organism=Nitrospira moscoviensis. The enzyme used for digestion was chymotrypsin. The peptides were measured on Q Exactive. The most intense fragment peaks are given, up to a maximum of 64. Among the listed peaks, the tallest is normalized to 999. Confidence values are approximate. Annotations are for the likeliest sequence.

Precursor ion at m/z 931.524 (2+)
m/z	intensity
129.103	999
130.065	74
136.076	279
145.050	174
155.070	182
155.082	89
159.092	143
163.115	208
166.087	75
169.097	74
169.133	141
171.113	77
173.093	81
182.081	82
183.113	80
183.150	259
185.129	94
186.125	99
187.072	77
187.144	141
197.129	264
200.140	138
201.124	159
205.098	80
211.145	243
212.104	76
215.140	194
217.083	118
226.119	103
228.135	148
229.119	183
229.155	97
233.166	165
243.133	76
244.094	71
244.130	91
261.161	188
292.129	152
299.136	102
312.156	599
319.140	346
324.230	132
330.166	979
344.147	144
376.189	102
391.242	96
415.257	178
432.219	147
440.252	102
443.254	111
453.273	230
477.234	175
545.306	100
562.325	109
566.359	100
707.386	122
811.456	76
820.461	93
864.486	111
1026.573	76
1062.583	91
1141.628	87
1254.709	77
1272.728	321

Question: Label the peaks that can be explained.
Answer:
187.144: a2
197.129: b2-H2O
215.140: b2
312.156: b3-H2O
324.230: PIL internal
330.166: b3
376.189: DLF internal
391.242: y3
415.257: a4
443.254: b4
453.273: PILE internal
477.234: TDLF internal
566.359: PILEI internal
707.386: y7
820.461: y8
1062.583: y10
1254.709: y12-H2O
1272.728: y12

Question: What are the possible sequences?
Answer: LTDLFPILEIGTSAKML
Match probability: 99%

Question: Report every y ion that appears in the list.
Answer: y3, y7, y8, y10 and y12.